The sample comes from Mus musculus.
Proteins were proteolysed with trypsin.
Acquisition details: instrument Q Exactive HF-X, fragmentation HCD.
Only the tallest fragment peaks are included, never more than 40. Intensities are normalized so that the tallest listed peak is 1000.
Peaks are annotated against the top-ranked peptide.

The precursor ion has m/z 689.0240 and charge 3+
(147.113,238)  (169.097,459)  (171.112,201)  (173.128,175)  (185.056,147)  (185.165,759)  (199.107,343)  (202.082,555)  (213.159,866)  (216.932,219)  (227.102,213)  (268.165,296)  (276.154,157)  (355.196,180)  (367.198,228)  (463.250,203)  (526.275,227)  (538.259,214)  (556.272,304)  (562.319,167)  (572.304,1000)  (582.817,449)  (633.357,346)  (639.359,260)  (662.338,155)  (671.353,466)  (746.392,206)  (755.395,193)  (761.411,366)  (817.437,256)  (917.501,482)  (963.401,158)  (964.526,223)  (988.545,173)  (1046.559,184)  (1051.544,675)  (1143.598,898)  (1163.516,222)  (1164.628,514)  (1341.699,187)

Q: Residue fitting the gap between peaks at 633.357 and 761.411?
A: Taking the difference yields 128.054, in agreement with glutamine (Q), residue mass 128.059.

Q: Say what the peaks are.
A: y11++ (572.30) | y11+ (1143.60) | b2+ (202.08) | y9+ (917.50) | y13++ (671.35) | internal PA (169.10) | y7+ (761.41) | y6+ (633.36) | internal PT (199.11) | b6+ (556.27) | internal PAV (268.17) | y1+ (147.11) | internal PAPT (367.20) | b6-H2O+ (538.26) | internal PE (227.10) | y15-H2O++ (746.39) | y4+ (463.25) | internal AV (171.11) | y15++ (755.40) | y13+ (1341.70) | internal SPAV (355.20) | y5+ (562.32) | b2-NH3+ (185.06)

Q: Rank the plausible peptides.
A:
#1 NSSPAVPAPTPEGVQAVNTTK [secure]
Further peaks fit a co-eluting peptide: VLISFKANDIEK, charge 2, m/z 688.89; its peaks: b2+ (213.16) | y2+ (276.15) | y7+ (817.44) | b9+ (988.55) | y9+ (1051.54) | y10+ (1164.63)